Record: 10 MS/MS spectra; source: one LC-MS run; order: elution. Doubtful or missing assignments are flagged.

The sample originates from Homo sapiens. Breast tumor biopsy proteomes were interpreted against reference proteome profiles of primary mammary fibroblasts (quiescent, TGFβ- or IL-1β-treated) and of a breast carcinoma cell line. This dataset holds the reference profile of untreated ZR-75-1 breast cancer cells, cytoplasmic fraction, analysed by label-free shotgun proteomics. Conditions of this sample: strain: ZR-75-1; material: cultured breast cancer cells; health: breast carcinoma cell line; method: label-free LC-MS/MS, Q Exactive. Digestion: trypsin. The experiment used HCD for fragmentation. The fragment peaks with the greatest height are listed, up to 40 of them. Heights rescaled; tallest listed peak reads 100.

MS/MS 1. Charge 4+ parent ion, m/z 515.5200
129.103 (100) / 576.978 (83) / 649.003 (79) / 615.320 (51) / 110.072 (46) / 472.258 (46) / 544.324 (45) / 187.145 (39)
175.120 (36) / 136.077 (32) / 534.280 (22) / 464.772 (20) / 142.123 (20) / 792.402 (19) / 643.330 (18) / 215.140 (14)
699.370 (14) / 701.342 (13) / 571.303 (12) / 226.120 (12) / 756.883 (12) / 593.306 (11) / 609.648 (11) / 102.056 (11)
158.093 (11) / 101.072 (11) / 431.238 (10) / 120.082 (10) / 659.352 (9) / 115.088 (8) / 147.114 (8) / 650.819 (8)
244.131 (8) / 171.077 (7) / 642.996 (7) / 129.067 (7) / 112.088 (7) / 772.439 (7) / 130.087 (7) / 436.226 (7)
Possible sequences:
1. ITDKADTN[Deamidated]RDRIDIANAR (moderate, 80%)
2. ITDKADTNRDRIDIANAR with an M+1 precursor (very weak, 10%)
Source protein: Synaptosomal-associated protein 23 (SNAP23, O00161) | Residues: 187-204
Peaks accounted for for the leading candidate: 112.088 immonium R-17 | 158.093 y_1-17 | 175.120 y_1 | 187.145 a_2 | 215.140 b_2 | 431.238 y_4 | 464.772 y_8^2+ | 544.324 y_5 | 659.352 y_6 | 699.370 y_12-18^2+ | 756.883 y_13-18^2+ | 772.439 y_7 | 792.402 y_14-18^2+

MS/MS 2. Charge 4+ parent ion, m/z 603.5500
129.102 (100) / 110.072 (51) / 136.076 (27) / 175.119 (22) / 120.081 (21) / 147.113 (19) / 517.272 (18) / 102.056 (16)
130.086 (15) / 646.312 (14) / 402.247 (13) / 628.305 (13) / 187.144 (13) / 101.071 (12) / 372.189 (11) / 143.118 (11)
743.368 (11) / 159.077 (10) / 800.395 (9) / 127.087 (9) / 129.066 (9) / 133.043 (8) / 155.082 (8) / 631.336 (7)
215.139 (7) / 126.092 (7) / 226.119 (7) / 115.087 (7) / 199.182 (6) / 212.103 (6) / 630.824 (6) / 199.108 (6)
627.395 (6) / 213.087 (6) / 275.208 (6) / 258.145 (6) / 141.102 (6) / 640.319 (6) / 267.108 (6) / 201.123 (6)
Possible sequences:
1. [Acetyl]-KKFQGIKHEC[Carbamidomethyl]QANGPEDLNR (strong, 90%)
Molecular formula: C102H163N33O33S | Mass error: -4.3 ppm | Cleavages seen: 6 of 19 | Source protein: Destrin (DSTN, P60981) | Residues: 126-145
Peaks accounted for: 101.071 immonium Q | 102.056 immonium E | 110.072 immonium H | 120.081 immonium F | 133.043 immonium C(cam) | 141.102 b_2-18^2+ | 143.118 a_1 | 175.119 y_1 | 372.189 y_6^2+ | 402.247 y_3 | 517.272 y_4 | 628.305 y_5-18 | 646.312 y_5 | 743.368 y_6 | 800.395 y_7

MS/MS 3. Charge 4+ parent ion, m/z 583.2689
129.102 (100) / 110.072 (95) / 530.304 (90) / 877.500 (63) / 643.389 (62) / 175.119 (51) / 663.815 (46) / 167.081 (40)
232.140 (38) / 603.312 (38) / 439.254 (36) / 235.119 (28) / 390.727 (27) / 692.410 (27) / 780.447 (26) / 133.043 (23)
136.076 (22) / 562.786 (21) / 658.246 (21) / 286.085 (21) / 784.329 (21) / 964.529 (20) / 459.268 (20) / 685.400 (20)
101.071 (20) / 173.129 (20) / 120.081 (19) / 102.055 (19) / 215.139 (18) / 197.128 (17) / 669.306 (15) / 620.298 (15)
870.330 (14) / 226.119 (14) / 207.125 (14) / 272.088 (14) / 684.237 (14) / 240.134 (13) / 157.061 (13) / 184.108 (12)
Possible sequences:
1. [Carbamyl]-QMEKDETVSDC[Carbamidomethyl]SPHIANIGR (very strong, 99%)
Molecular formula: C93H152N30O36S2 | Mass error: +1.6 ppm | Cleavages seen: 11 of 19 | Source protein: F-actin-capping protein subunit beta (CAPZB, P47756) | Residues: 196-215
Peaks accounted for: 101.071 immonium Q | 102.055 immonium E | 110.072 immonium H | 133.043 immonium C(cam) | 175.119 y_1 | 207.125 internal-PH-28 | 232.140 y_2 | 235.119 internal-PH | 286.085 b_2-17 | 390.727 y_7^2+ | 439.254 y_8^2+ | 459.268 y_4 | 530.304 y_5 | 562.786 y_10^2+ | 620.298 y_11^2+ | 643.389 y_6 | 658.246 b_5-17 | 663.815 y_12^2+ | 780.447 y_7 | 877.500 y_8 | 964.529 y_9

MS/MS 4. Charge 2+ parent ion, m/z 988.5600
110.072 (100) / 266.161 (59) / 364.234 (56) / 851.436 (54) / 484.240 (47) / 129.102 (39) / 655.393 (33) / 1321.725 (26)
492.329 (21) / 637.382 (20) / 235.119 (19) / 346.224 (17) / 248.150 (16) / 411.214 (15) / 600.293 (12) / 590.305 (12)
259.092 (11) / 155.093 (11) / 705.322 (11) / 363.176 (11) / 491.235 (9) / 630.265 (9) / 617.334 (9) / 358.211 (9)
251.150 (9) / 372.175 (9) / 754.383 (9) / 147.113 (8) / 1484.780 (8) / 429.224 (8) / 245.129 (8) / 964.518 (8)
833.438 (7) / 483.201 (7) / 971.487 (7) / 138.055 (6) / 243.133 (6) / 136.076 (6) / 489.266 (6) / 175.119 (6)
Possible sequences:
1. LLHKYPFILPHQQVDK (very strong, 99%)
Molecular formula: C95H146N24O22 | Mass error: +0.6 ppm | Cleavages seen: 8 of 15
Peaks accounted for: 110.072 immonium H | 129.102 y_1-18 | 136.076 immonium Y | 147.113 y_1 | 235.119 internal-PH | 245.129 internal-PF | 251.150 internal-LH | 266.161 internal-HK | 346.224 b_3-18 | 358.211 internal-PFI | 363.176 internal-PHQ | 364.234 b_3 | 429.224 internal-HKY | 489.266 y_4 | 491.235 internal-PHQQ | 492.329 b_4 | 590.305 internal-PHQQV | 600.293 y_5-17 | 637.382 b_5-18 | 655.393 b_5 | 754.383 y_6 | 851.436 y_7 | 964.518 y_8 | 1321.725 y_11 | 1484.780 y_12

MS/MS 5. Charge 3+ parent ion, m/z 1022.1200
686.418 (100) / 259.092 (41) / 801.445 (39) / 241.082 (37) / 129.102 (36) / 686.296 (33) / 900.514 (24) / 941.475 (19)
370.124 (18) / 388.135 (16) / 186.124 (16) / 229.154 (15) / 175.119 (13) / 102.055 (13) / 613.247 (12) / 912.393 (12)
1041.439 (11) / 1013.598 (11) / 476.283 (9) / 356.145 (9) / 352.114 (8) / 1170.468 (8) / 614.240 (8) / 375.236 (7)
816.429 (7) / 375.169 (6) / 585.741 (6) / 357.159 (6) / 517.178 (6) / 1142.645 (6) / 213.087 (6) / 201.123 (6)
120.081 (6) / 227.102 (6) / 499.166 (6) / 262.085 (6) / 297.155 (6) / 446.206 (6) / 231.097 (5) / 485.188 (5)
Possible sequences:
1. [Carbamyl]-M[Oxidation]LTESGDPEEEEEEEEELVDPLTTVR (strong, 90%)
Molecular formula: C125H198N30O57S | Mass error: +4.7 ppm | Cleavages seen: 8 of 25
Peaks accounted for: 102.055 immonium E | 175.119 y_1 | 356.145 internal-PEE | 370.124 internal-EEE-18 | 375.236 y_3 | 388.135 internal-EEE | 476.283 y_4 | 485.188 internal-PEEE | 517.178 internal-EEEE | 686.418 y_6 | 801.445 y_7 | 900.514 y_8 | 1013.598 y_9 | 1142.645 y_10

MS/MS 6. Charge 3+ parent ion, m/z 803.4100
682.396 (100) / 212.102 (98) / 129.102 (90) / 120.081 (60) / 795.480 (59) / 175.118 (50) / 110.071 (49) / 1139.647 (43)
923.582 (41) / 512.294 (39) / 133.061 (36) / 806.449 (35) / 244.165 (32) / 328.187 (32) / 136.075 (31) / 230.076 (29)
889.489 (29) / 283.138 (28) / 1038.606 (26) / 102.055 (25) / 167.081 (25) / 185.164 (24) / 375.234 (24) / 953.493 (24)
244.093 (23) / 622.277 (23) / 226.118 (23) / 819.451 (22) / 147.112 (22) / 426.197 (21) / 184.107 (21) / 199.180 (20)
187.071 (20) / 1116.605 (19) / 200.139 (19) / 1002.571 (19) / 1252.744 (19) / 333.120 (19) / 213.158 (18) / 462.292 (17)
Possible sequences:
1. QDLPN[Deamidated]AMNAAEITDKLGLHSLR (strong, 85%)
2. QDLPNAMNAAEITDKLGLHSLR with an M+1 precursor (very weak, 5%)
Molecular formula: C102H170N30O35S | Mass error: -3.5 ppm | Cleavages seen: 11 of 21
Peaks accounted for for the leading candidate: 102.055 immonium E | 110.071 immonium H | 175.118 y_1 | 244.093 b_2 | 375.234 y_3 | 462.292 y_8^2+ | 512.294 y_4 | 622.277 b_6-18 | 682.396 y_6 | 795.480 y_7 | 819.451 y_15^2+ | 923.582 y_8 | 1038.606 y_9 | 1139.647 y_10 | 1252.744 y_11

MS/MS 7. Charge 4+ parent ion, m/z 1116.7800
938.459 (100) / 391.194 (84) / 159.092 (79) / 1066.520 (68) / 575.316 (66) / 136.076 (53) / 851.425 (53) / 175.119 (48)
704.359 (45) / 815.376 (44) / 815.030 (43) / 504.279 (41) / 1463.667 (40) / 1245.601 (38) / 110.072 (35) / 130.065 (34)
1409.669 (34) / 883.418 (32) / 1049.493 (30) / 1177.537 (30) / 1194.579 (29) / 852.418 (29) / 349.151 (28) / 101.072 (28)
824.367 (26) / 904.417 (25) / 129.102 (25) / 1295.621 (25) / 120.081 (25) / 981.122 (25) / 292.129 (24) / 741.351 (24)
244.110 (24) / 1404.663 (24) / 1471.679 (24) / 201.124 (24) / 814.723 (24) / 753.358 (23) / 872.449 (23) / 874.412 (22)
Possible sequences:
1. QTGRPEMVVGWYHSHPGFGC[Carbamidomethyl]WLSGVDINTQQSFEALSER with an M+1 precursor (strong, 90%)
Molecular formula: C197H288N56O60S2 | Cleavages seen: 14 of 38 | Source protein: 26S proteasome non-ATPase regulatory subunit 14 (PSMD14, O00487) | Residues: 101-139
Peaks accounted for: 101.072 a_1 | 110.072 immonium H | 120.081 immonium F | 136.076 immonium Y | 159.092 immonium W | 175.119 y_1 | 201.124 internal-LS | 244.110 internal-GW | 391.194 y_3 | 504.279 y_4 | 575.316 y_5 | 704.359 y_6 | 851.425 y_7 | 874.412 b_15-18^2+ | 883.418 b_15^2+ | 938.459 y_8 | 981.122 b_26^3+ | 1049.493 y_9-17 | 1066.520 y_9 | 1194.579 y_10 | 1295.621 y_11 | 1404.663 b_12 | 1409.669 y_12

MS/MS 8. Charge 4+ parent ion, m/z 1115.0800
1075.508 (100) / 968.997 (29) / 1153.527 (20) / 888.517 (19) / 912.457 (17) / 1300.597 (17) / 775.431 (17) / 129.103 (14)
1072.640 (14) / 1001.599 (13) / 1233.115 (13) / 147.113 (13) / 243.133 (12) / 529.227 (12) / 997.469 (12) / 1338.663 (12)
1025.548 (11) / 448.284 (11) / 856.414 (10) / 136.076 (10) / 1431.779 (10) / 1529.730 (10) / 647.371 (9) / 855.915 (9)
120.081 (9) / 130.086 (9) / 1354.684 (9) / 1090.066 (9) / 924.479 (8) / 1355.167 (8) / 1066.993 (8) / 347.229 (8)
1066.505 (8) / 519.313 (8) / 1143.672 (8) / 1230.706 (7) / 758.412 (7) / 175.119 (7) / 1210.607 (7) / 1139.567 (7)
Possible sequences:
1. [Acetyl]-RAKGRVVNISSMLGRMANPARSPYC[Carbamidomethyl]ITKFGVEAFSDC[Carbamidomethyl]LR (weak, 60%)
Peaks accounted for: 120.081 immonium F | 136.076 immonium Y | 175.119 y_1 | 1066.505 y_18-18^2+ | 1066.993 y_18-17^2+ | 1075.508 y_18^2+ | 1153.527 y_10 | 1300.597 y_11 | 1529.730 y_13

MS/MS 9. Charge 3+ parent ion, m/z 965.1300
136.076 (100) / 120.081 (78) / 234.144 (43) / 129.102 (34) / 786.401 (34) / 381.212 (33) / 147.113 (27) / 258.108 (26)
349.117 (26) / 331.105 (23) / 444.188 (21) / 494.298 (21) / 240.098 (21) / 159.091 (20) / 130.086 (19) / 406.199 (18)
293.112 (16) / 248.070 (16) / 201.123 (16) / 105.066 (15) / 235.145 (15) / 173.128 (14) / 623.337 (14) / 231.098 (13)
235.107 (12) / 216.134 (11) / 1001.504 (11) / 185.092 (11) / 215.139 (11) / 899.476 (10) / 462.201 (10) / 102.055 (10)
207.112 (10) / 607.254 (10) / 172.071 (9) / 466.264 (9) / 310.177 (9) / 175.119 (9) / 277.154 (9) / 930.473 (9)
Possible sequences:
1. SC[Carbamidomethyl]TLYVGNLSFYTTEEQIYELFSK with an M+1 precursor (strong, 90%)
Molecular formula: C132H194N28O43S | Cleavages seen: 9 of 23 | Source protein: Nuclear cap-binding protein subunit 2 (NCBP2, P52298) | Residues: 39-62
Peaks accounted for: 102.055 immonium E | 120.081 immonium F | 129.102 y_1-18 | 130.086 y_1-17 | 136.076 immonium Y | 147.113 y_1 | 172.071 internal-GN | 173.128 internal-LS-28 | 201.123 internal-LS | 207.112 internal-SF-28 | 215.139 internal-TL | 216.134 y_2-18 | 231.098 internal-TE | 234.144 y_2 | 235.107 internal-SF | 240.098 internal-EQ-18 | 248.070 b_2 | 258.108 internal-EQ | 277.154 internal-LY | 293.112 internal-YE | 331.105 b_3-18 | 349.117 b_3 | 381.212 y_3 | 406.199 internal-IYE | 444.188 b_4-18 | 462.201 b_4 | 494.298 y_4 | 607.254 b_5-18 | 623.337 y_5 | 786.401 y_6

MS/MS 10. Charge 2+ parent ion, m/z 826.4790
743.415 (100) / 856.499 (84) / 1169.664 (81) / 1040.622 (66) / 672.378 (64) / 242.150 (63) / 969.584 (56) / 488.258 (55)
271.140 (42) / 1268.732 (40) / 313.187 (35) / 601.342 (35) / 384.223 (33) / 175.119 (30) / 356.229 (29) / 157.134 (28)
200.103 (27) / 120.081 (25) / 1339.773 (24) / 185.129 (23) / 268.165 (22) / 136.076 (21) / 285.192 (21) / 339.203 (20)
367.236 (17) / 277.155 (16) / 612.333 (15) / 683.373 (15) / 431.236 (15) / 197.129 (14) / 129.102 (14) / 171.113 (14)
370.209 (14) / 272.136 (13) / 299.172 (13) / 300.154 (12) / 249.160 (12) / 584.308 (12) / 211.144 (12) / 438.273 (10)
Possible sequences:
1. ALGAAVEALLAALGAANR (very strong, 99%)
Molecular formula: C72H126N22O22 | Mass error: +1.1 ppm | Cleavages seen: 14 of 17 | Source protein: Cardiotrophin-1 (CTF1, Q16619) | Residues: 131-148
Peaks accounted for: 157.134 a_2 | 171.113 internal-LG | 175.119 y_1 | 185.129 b_2 | 200.103 internal-GAA | 242.150 b_3 | 272.136 y_2-17 | 285.192 a_4 | 299.172 internal-GAAV | 300.154 internal-AVE | 313.187 b_4 | 356.229 a_5 | 384.223 b_5 | 431.236 y_4 | 488.258 y_5 | 601.342 y_6 | 612.333 b_7 | 672.378 y_7 | 683.373 b_8 | 743.415 y_8 | 856.499 y_9 | 969.584 y_10 | 1040.622 y_11 | 1169.664 y_12 | 1268.732 y_13 | 1339.773 y_14